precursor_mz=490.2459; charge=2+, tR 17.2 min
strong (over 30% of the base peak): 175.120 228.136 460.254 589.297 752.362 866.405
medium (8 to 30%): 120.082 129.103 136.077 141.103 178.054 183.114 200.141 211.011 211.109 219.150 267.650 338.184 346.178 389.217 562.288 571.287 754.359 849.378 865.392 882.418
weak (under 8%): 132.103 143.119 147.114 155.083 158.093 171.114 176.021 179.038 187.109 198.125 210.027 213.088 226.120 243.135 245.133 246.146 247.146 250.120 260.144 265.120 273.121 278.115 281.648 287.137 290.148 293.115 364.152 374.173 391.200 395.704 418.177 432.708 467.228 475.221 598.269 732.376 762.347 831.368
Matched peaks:
752.362  y(6)
460.254  y(4)
589.297  y(5)
866.405  y(7)
228.136  b(2)
175.120  y(1)
211.109  b(2)-NH3
136.077  imm. Y
389.217  y(3)
849.378  y(7)-NH3
571.287  y(5)-H2O
200.141  a(2)
290.148  y(2)
273.121  y(2)-NH3
143.119  AV-CO internal
250.120  NY-CO internal
293.115  YE internal
364.152  YEA internal
265.120  YE-CO internal
171.114  AV internal
391.200  b(3)
278.115  NY internal
158.093  y(1)-NH3
374.173  b(3)-NH3
Interpretation: LNYEAVDR, high, 99%
Modifications: none
Formula: C42H66N12O15
Precursor mass error: +0.2 ppm
Backbone bonds with an ion: 7 of 7
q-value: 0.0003
From protein: Pyruvate:ferredoxin (Flavodoxin) oxidoreductase (nifJ, Q1Q552)
Position in protein: 607-614
Precursor neutral mass: 978.477 Da

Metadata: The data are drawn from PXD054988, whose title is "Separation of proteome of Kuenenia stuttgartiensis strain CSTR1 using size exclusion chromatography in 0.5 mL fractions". Taxonomy: Candidatus Kuenenia stuttgartensis. The sample: run type: fraction series; strain: CSTR1; material: cell extract; extract: size exclusion fraction F3 (0.5 mL); fraction: F3. Proteins were digested with trypsin. Which instrument and fragmentation? Orbitrap Fusion and HCD.